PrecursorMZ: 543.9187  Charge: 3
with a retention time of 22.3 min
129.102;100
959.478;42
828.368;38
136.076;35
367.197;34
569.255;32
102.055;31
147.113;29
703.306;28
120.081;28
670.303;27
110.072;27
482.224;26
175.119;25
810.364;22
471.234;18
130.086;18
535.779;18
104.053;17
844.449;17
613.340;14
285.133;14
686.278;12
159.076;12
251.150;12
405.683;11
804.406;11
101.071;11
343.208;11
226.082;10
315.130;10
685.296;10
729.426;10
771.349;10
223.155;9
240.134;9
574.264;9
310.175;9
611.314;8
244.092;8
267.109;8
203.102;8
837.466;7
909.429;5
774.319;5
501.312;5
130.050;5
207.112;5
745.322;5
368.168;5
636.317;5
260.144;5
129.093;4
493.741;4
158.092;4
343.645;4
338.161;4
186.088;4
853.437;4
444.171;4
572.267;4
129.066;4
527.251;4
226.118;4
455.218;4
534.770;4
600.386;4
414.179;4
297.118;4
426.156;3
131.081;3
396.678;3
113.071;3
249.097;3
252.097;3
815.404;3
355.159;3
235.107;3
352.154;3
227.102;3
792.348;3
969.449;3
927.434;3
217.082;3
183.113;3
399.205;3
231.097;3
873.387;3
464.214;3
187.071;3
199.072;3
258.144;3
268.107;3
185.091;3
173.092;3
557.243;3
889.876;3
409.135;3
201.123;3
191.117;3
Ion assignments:
147.11  y_1 +K
310.18  y_2 +Y
367.20  y_3 +G
482.22  y_4 +N(+0.98)
569.26  y_5 +S
285.13  y_5^2+
670.30  y_6 +T
771.35  y_7 +T
828.37  y_8 +G
927.43  y_9 +V
260.14  b_2 +MK
574.26  b_5 +ENA
703.31  b_6 +E
352.15  b_6^2+
129.10  y_1-H2O
130.09  y_1-NH3
464.21  y_4-H2O
810.36  y_8-H2O
405.68  y_8-H2O^2+
909.43  y_9-H2O
455.22  y_9-H2O^2+
186.09  b_3-H2O^2+
557.24  b_5-NH3
685.30  b_6-H2O
686.28  b_6-NH3
343.65  b_6-NH3^2+
240.13  internal-VGT-H2O
258.14  internal-VGT
297.12  internal-ENA-H2O
315.13  internal-ENA
444.17  internal-ENAE
102.06  imm. E
104.05  imm. M
136.08  imm. Y
First choice: MKENAEVGTTSN(+0.98)GYK [99%]
Molecular formula: C67H108N18O27S | Monoisotopic mass: 1628.7352 Da | Mass error: -0.6 ppm | Cleavages seen: 11 of 14 | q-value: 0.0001 | Measured neutral mass: 1628.734 Da | Order not shown by the fragments: M1-K2, E3-A5

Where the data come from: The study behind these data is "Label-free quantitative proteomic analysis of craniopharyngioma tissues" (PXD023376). Biological source: Homo sapiens. The sample: material: tumor tissue; clinical group: adamantinomatous craniopharyngioma. Proteins were cut into peptides with trypsin. Mass spectrometer: Q Exactive Plus. Fragmentation method: HCD.